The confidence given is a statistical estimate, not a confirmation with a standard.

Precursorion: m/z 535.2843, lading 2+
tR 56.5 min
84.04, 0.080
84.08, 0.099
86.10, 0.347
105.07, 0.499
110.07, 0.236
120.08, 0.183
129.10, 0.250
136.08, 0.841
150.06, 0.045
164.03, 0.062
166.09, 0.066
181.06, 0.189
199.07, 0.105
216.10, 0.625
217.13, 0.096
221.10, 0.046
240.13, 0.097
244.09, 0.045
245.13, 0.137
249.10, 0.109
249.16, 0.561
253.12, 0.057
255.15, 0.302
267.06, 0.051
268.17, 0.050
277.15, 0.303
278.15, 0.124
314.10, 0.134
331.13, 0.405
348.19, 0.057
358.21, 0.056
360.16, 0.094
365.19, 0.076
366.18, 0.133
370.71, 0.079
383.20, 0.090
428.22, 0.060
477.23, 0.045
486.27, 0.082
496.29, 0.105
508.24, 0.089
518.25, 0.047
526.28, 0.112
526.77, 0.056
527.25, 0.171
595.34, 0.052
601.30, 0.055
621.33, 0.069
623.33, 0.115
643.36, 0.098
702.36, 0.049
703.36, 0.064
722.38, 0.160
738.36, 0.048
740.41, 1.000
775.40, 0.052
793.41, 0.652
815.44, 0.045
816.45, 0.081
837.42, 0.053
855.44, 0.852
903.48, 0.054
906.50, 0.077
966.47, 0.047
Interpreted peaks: 150.06 [y_1 +M]; 278.15 [y_2 +K]; 508.24 [y_4 +TE]; 621.33 [y_5 +L]; 722.38 [y_6 +T]; 793.41 [y_7 +A]; 906.50 [y_8 +L]; 277.15 [b_2 +YL]; 348.19 [b_3 +A]; 775.40 [y_7-H2O]; 903.48 [b_8-NH3]; 249.16 [a_2]; 526.28 [parent-H2O++]; 526.77 [parent-NH3++]; 84.04 [immonium E-H2O]; 84.08 [immonium K-NH3]; 86.10 [immonium L/I]; 136.08 [immonium Y]
Candidate sequences:
* YLATLTEKM | near certain
Calculated monoisotopic mass: 1068.5525 Da
Explained intensity: 34%
Backbone bonds with an ion: 7 of 8
Source protein: E3 ubiquitin-protein ligase RFWD3 (RFWD3, Q6PCD5)
Protein's organism: Homo sapiens
Likely interfering peptide: SQDPFLQHV, charge 2, m/z 535.77; its peaks: 216.10 [b_2]; 255.15 [y_2]; 331.13 [b_3]; 383.20 [y_3]; 496.29 [y_4]; 643.36 [y_5]; 740.41 [y_6]; 855.44 [y_7]

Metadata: The sample material stems from Homo sapiens. Experimental condition: run type: fraction series; strain: SK-N-MC expressing HLA-A*02:01; material: cells; health: Ewing sarcoma; treatment: interferon gamma; dose: 100 IU/mL; time: 24 h; extract: HLA class I peptides (bb7.2 immunoprecipitation); fraction: 10. Proteolytic digestion was not part of the sample preparation. Precursors were fragmented using HCD; instrument: Orbitrap Fusion.